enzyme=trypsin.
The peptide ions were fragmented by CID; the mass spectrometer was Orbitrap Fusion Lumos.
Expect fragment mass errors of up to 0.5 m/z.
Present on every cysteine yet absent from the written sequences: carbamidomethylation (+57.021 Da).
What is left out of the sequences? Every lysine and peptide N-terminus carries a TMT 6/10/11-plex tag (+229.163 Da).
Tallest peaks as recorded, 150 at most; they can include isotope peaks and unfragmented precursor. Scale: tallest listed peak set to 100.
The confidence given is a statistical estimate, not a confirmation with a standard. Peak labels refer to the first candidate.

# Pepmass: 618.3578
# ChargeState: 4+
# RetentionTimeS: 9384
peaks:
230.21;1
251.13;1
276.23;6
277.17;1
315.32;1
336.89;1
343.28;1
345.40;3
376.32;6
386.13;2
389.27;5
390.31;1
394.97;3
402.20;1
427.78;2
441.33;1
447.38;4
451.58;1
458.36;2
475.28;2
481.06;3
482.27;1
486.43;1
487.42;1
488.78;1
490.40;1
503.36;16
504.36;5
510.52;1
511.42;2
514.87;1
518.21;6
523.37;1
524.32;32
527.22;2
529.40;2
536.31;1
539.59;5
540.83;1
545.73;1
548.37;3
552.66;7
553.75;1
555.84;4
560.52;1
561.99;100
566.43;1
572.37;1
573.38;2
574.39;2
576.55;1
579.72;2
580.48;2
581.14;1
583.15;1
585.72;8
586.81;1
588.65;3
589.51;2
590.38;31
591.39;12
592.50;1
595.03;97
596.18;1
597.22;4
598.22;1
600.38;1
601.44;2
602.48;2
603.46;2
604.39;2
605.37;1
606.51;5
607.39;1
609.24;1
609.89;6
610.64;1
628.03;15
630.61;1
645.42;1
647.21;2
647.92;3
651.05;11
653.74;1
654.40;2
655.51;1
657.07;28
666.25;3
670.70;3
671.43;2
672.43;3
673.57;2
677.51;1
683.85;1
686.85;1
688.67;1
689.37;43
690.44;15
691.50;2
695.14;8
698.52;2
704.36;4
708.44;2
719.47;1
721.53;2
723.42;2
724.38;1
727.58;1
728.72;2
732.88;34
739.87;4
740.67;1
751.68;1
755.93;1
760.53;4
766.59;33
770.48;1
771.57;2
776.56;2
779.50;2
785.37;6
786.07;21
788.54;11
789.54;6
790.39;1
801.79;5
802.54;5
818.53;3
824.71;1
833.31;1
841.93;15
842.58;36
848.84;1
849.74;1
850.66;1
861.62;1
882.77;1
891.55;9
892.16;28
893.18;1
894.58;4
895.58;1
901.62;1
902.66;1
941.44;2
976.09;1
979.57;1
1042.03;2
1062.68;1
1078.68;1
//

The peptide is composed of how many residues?
17 residues long.

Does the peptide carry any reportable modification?
No, there is none to report.

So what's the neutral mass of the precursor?
The m/z less the proton mass (1.00728), all multiplied by 4, is 2469.402 Da.

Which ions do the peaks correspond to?
276.23: y2 +TR, 389.27: y3 +I, 503.36: y4 +N, 590.38: y5 +S, 689.37: y6 +V, 788.54: y7 +V, 524.32: b9+++, 841.93: b10++ +L, 561.99: b10+++, 891.55: b11++ +V, 595.03: b11+++, 628.03: b12+++ +V, 657.07: b13+++ +S, 695.14: b14+++ +N, 732.88: b15+++ +I, 766.59: b16+++ +T, 672.43: y6-NH3, 390.31: y3 isotope, 504.36: y4 isotope, 591.39: y5 isotope, 690.44: y6 isotope, 789.54: y7 isotope

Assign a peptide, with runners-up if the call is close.
HEKPEIFTELVVSNITR
P(correct): 0.99

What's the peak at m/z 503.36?
The peak at m/z 503.36 is y4: the last 4 residues (NITR), charge 1+.

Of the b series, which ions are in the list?
b9, b10, b11, b12, b13, b14, b15 and b16.